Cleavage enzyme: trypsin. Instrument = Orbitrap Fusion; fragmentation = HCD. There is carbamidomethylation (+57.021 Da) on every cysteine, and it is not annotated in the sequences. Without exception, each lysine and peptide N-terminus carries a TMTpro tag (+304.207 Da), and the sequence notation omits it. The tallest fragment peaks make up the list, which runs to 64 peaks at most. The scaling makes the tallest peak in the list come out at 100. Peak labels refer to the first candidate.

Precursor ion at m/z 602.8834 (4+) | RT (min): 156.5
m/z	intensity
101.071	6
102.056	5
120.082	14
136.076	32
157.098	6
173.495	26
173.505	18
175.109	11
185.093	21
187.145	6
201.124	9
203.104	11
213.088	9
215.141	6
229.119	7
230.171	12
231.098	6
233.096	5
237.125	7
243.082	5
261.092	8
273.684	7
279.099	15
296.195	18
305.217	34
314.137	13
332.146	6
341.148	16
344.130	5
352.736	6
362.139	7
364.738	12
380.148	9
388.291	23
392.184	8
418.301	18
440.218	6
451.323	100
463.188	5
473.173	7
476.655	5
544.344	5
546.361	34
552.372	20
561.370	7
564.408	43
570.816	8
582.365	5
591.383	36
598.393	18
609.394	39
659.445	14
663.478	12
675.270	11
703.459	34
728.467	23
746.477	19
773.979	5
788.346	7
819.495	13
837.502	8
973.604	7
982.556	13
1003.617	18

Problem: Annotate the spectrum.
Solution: y1+ +K (451.323); y2+ +I (564.408); y3+ +V (663.478); y6+ +PDQ (1003.617); b1+ +L (418.301); b2+ +Q (546.361); b3+ +L (659.445); b4+ +S (746.477); b6+ +VQ (973.604); b7++ +K (703.459); y8-NH3++ (773.979); b4-H2O+ (728.467); int PDQ (341.148); int PDQV (440.218); Imm-Q (101.071); whole tag (305.217)

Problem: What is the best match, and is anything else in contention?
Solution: LQLSVQKPDQVIK
ID confidence: almost certain, 99%

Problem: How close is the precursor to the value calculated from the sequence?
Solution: The deviation from the calculated m/z of 602.8819 is +2.5 ppm.

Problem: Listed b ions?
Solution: b1, b2, b3, b4, b6 and b7.

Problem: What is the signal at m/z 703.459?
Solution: You are looking at b7++ at m/z 703.459, which corresponds to the first 7 residues (LQLSVQK), charge 2+.

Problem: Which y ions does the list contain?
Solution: y1, y2, y3 and y6.